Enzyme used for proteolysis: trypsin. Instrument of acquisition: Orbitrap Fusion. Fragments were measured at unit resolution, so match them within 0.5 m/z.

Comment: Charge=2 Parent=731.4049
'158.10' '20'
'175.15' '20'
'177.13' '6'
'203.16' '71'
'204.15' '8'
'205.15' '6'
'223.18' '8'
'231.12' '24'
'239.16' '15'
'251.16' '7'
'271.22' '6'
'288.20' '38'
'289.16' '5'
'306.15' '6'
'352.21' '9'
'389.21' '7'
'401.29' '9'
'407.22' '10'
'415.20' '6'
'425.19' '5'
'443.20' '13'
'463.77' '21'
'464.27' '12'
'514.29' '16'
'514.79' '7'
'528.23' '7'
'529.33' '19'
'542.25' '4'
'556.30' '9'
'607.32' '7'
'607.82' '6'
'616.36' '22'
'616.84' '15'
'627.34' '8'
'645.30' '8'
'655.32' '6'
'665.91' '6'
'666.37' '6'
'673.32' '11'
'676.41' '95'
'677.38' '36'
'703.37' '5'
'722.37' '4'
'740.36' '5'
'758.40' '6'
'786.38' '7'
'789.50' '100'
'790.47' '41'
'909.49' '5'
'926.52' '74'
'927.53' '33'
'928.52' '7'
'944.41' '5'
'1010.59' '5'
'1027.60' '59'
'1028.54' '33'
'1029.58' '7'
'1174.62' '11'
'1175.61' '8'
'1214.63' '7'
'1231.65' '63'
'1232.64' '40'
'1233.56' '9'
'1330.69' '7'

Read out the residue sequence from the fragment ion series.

Precursor neutral mass is 1460.795 Da (m/z 731.4049, charge state 2+).

Starting from water plus a proton (19.018), the y series reads from the C-terminus:
y1 175.15: +156.13 = R
y2 288.20: +113.05 = L/I
y3 401.29: +113.09 = L/I
y4 529.33: +128.04 = K/Q
y5 676.41: +147.08 = F
y6 789.50: +113.09 = L/I
y7 926.52: +137.02 = H
y8 1027.60: +101.08 = T
y10 1231.65: +204.05 = possibly F + G, or G + M(+15.99) (order not shown)
y11 1330.69: +99.04 = V
The last y ion falls 131.11 short of MH+, which corresponds to M

b ladder from the N-terminus, baseline proton = 1.007:
b2 231.12: +230.11 = possibly D + D, or E + T, or M + V (order not shown)
b ion 673.32: +442.20 = an unread stretch
b ion 786.38: +113.06 = L/I

From these steps alone: MV{204.05}THLF(K/Q)LLR. L is written for L/I.

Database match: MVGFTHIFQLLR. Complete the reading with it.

GF weighs 204.090, for the gap of 204.05.
Total: 1460.796 Da calculated, 1460.795 Da from the precursor.

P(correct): 0.99
Peak assignments: 789.50 is y(6), 676.41 is y(5), 926.52 is y(7), 203.16 is a(2), 1231.65 is y(10), 1027.60 is y(8), 790.47 is y(6) isotope, 1232.64 is y(10) isotope, 288.20 is y(2), 677.38 is y(5) isotope, 927.53 is y(7) isotope, 1028.54 is y(8) isotope, 231.12 is b(2), 616.36 is y(10)++, 463.77 is y(7)++, 158.10 is y(1)-NH3, 175.15 is y(1), 529.33 is y(4), 514.29 is y(8)++, 673.32 is b(6), 1174.62 is b(10) or y(9), 407.22 is a(4), 401.29 is y(3), 645.30 is a(6), 786.38 is b(7), 607.32 is y(10)-H2O++, 1214.63 is y(10)-NH3, 1330.69 is y(11), 655.32 is b(6)-H2O, 665.91 is y(11)++, 758.40 is a(7), 271.22 is y(2)-NH3, 909.49 is y(7)-NH3, 1010.59 is y(8)-NH3, 722.37 is prec-H2O++